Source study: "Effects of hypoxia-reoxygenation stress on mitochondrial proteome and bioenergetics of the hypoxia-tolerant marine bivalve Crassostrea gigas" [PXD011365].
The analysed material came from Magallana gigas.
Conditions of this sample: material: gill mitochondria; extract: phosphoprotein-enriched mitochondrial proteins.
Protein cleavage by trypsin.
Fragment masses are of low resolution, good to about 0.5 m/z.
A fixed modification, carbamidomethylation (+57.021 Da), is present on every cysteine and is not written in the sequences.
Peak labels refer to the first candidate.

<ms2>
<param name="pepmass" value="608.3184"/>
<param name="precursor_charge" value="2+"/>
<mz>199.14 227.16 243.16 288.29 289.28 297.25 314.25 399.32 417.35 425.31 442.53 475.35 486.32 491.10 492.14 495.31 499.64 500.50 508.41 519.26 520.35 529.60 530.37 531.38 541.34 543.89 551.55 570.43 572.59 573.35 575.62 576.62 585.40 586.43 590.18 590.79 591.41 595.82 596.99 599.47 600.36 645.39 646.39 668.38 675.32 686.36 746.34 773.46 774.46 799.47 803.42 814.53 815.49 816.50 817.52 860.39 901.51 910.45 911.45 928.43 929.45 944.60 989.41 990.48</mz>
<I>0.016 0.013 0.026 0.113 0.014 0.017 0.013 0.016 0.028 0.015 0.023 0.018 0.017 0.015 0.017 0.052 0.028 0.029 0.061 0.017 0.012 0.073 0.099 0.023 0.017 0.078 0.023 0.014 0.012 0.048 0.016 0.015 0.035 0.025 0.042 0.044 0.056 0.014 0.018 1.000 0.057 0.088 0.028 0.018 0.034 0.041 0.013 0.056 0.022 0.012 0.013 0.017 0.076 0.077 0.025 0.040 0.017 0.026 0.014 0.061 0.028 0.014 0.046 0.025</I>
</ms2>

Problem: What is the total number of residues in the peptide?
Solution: The peptide is 10 residues long.

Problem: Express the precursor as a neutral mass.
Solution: 1214.622 Da, calculated as (m/z − 1.00728) × 2.

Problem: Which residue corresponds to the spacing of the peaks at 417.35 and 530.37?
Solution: With a residue mass of 113.08, leucine or isoleucine (L/I) matches the gap of 113.02.

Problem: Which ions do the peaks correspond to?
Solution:
599.47: p-18(2+)
288.29: y2
530.37: y4
645.39: y5
543.89: y9(2+)
508.41: y8(2+)
928.43: b8
773.46: y6
686.36: b6
417.35: y3
929.45: b8 iso1
646.39: y5 iso1
910.45: b8-18
531.38: y4 iso1
774.46: y6 iso1

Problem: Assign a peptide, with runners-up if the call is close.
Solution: {"EANQKDIEIR": "99%"}

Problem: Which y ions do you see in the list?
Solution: y2, y3, y4, y5, y6, y8 and y9.

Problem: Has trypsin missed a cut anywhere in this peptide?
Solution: 1: after K5.